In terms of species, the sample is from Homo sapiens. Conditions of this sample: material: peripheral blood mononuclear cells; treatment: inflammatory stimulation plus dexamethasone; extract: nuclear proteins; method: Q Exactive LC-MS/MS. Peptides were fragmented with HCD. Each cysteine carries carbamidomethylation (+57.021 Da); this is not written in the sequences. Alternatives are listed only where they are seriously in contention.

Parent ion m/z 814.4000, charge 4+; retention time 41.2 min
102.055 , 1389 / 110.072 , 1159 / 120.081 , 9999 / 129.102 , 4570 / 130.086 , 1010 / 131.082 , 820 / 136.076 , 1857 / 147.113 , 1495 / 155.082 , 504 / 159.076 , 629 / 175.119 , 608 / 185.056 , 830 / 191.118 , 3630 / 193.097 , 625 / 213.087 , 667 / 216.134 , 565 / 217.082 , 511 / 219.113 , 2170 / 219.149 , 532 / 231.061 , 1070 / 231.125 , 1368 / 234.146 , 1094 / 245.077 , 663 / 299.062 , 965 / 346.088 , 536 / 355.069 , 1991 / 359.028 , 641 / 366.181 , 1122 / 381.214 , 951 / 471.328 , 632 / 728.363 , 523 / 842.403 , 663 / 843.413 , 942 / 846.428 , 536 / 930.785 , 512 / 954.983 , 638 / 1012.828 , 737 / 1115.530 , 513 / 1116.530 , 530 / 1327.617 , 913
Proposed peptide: AFFVQTCREEHKKKHPDSSVNFAEFSK as its M+1 isotope
Conf.: 0.65
Alternative assignments: AFFVQ(+0.98)TCREEHKKKHPDSSVNFAEFSK (confidence 0.20)
Protein's organism: Homo sapiens
Identified fragments under the best match: 102.055 -> immonium E, 110.072 -> immonium H, 120.081 -> immonium F, 129.102 -> y1-H2O+, 130.086 -> y1-NH3+, 147.113 -> y1+, 191.118 -> a2+, 213.087 -> PD internal, 216.134 -> y2-H2O+, 219.113 -> b2+, 234.146 -> y2+, 366.181 -> b3+, 381.214 -> y3+, 728.363 -> y6+, 842.403 -> y7+, 843.413 -> y7+ isotope, 954.983 -> b15-H2O++, 1115.530 -> y10+, 1116.530 -> y10+ isotope, 1327.617 -> y12+